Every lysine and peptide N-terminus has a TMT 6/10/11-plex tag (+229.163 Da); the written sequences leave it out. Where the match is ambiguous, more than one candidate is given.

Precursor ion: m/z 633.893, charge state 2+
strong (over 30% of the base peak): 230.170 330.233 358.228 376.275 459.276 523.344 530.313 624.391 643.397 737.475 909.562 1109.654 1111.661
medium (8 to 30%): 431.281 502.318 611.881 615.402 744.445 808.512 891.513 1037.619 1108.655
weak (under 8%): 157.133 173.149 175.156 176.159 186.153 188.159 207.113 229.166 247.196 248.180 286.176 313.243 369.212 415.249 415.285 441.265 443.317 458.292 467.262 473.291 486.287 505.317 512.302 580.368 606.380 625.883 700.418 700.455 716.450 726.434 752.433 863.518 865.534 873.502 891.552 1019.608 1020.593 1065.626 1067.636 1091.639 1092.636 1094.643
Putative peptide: QTAITFK, probability 99%
Mods: only the fixed ones
Backbone bonds with an ion: 6 of 6
Source protein: Embryonic polarity protein dorsal (dl, P15330)
Protein positions: 283-289
Protein's organism: Drosophila melanogaster
Neutral mass: 1265.771 Da
Residues the ladder does not order: none
Peak identities: 230.170 -> whole tag, 624.391 -> y3, 530.313 -> b3, 358.228 -> b1, 643.397 -> b4, 376.275 -> y1, 909.562 -> y6, 523.344 -> y2, 459.276 -> b2, 330.233 -> a1, 737.475 -> y4, 744.445 -> b5, 808.512 -> y5, 502.318 -> a3, 615.402 -> a4, 891.513 -> b6, 431.281 -> a2, 726.434 -> b5-H2O, 873.502 -> b6-H2O, 512.302 -> b3-H2O, 863.518 -> a6, 441.265 -> b2-H2O, 716.450 -> a5, 606.380 -> y3-H2O, 286.176 -> TAI internal, 891.552 -> y6-H2O

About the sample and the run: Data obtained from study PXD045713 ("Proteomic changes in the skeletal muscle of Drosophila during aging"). The origin of the sample is Drosophila melanogaster. Experimental condition: run type: fraction series; strain: w1118; material: thorax (skeletal muscle), male; mixed conditions: age 1 week and 8 weeks; fraction: 3. Proteolysis: trypsin. Instrument: Orbitrap Fusion (fragmentation by HCD).